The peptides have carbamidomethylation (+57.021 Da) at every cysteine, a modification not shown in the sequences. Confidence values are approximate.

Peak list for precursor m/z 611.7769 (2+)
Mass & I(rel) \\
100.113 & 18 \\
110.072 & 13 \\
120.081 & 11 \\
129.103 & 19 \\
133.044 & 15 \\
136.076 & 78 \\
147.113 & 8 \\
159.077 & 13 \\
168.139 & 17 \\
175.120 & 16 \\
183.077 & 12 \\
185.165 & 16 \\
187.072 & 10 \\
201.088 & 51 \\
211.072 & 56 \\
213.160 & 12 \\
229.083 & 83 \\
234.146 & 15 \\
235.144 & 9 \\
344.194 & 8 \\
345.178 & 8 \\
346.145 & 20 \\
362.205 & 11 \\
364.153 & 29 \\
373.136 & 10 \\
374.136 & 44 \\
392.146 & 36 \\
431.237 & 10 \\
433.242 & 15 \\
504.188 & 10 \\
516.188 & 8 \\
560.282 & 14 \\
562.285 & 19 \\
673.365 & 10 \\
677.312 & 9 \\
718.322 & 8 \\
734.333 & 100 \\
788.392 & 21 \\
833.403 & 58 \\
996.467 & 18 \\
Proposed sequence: DATM[Oxidation]DLEQQR - 0.90
Mods: oxidation on M4
Monoisotopic mass: 1221.5296 Da
Explained intensity: 10%
Bond coverage: 6 of 9
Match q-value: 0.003
Taxon: Homo sapiens
Specificity: one end was not made by the enzyme
Order not shown by the fragments: D1-A2, T3-M4
Assignments:
  788.392 y6
  175.120 y1
  560.282 y4
  159.077 a2
  431.237 y3
  673.365 y5
  187.072 b2

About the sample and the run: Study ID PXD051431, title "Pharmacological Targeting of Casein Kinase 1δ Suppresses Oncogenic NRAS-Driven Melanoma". Source organism: Homo sapiens. The study asks how oncogenic NRAS Q61 mutants are stabilised in melanoma and identifies CK1δ and the deubiquitinase USP46 as regulators. Tandem affinity purification coupled to mass spectrometry was used to find interactors of FLAG-S-tagged NRAS Q61R and USP46, compared with an empty vector control, in melanoma cells. Conditions of this sample: strain: SK-MEL-103; material: cells; treatment: bait: FLAG-S-NRAS Q61R; extract: tandem affinity purification (anti-FLAG then S-protein). Enzyme used for proteolysis: trypsin. Note that the data were acquired on Q Exactive with HCD fragmentation.